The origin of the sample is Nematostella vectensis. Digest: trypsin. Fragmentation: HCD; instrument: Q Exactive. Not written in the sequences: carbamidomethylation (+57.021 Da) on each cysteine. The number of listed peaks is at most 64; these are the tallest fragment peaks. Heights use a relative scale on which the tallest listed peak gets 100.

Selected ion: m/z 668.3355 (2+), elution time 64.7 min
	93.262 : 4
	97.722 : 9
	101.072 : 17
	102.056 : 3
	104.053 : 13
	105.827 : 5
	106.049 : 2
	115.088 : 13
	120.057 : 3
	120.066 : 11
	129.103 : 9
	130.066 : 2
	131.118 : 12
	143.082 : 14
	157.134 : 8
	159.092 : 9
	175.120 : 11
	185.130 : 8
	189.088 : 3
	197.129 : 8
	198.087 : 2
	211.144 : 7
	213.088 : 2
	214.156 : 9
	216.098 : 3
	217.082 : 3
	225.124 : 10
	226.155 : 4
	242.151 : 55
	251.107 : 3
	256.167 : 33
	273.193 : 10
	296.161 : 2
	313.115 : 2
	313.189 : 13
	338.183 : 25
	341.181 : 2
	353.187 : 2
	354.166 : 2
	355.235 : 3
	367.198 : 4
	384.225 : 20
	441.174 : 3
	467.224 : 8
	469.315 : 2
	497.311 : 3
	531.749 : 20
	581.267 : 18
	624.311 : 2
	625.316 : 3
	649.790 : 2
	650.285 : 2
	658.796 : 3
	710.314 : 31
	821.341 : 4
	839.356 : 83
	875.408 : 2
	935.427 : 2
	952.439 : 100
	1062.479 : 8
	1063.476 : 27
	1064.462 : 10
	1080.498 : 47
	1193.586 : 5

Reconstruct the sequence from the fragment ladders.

The precursor ion (m/z 668.3355, charge 2+) has a neutral mass of 1334.656 Da.

From the C-terminus, the y series, with water plus one proton (19.018) as its origin:
y1 175.120: +156.102 = R
y2 338.183: +163.063 = Y
y3 467.224: +129.041 = E
y4 581.267: +114.043 = N
y5 710.314: +129.047 = E
y6 839.356: +129.042 = E
y7 952.439: +113.083 = L/I
y8 1080.498: +128.059 = Q
y9 1193.586: +113.088 = L/I
MH+ - last y ion: 142.08 = tentatively A + A

We read the b series from the N-terminus, starting from a proton (1.007):
b2 143.082: +142.075 = tentatively A + A
b3 256.167: +113.085 = L/I
b4 384.225: +128.058 = Q
b5 497.311: +113.086 = L/I

Partial sequence: (142.075 Da)LQLEENEYR. Any L could be I.

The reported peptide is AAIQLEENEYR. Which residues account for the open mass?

The gap of 142.075 is AA, calculated 142.074.
Whole peptide: calculated 1334.647 Da, measured 1334.656.

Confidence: 0.99
Peak labels:
y1 175.120
y2 338.183
y3 467.224
y4 581.267
y5 710.314
y6 839.356
y7 952.439
y8 1080.498
y9 1193.586
b2 143.082
b3 256.167
b4 384.225
b5 497.311
y6-H2O 821.341
y8-H2O 1062.479
y8-NH3 1063.476
y8-H2O^2+ 531.749
b4-NH3 367.198
a2 115.088
a5 469.315
internal-AI-CO 157.134
internal-AI 185.130
internal-IQ-CO 214.156
internal-IQ 242.151
internal-AIQ 313.189
internal-IQL 355.235
Q immonium 101.072
E immonium 102.056